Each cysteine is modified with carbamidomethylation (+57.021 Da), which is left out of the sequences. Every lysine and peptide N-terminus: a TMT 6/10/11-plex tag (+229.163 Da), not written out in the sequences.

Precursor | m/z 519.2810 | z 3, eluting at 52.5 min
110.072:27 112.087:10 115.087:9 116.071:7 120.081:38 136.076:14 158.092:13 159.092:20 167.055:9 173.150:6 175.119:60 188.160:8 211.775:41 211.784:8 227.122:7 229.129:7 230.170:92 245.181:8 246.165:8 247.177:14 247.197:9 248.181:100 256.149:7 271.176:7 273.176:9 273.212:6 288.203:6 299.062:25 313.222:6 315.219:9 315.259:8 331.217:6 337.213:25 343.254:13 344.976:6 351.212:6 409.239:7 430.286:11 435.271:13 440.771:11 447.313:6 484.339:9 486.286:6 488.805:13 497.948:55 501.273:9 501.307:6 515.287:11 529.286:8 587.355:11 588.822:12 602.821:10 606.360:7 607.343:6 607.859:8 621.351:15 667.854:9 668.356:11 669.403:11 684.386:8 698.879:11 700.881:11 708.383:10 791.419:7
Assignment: SLRDM(ox)SWFLR (near certain, 98%)
Elemental formula: C67[13C]4H111N18[15N]O18S
Precursor error: +2.1 ppm
Matched intensity: 38%
Cleavages seen: 7 of 9
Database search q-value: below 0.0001
Stretches of unproven order: S1-L2, R3-D4
Marked peaks: y(1) 175.119; y(2) 288.203; y(3) 435.271; y(4) 621.351; y(5) 708.383; b(2) 430.286; b(4)^2 351.212; y(1)-NH3 158.092; y(2)-NH3 271.176; y(6)-CH4SO 791.419; b(4)-NH3 684.386; p-CH4SO^3 497.948; R-NH3 immonium 112.087; F immonium 120.081; W immonium 159.092; tag ion 230.170

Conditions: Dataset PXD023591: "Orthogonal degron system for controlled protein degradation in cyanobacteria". The sample analysed here came from Synechococcus elongatus PCC 7942 = FACHB-805. Experimental condition: strain: PCC 7942; method: TMT labelling, nanoLC-MS/MS Q Exactive HF-X, HCD DDA; mixed conditions: uninduced, 2 h induced, 4 h induced degron system (3 replicates each). The protease here was trypsin.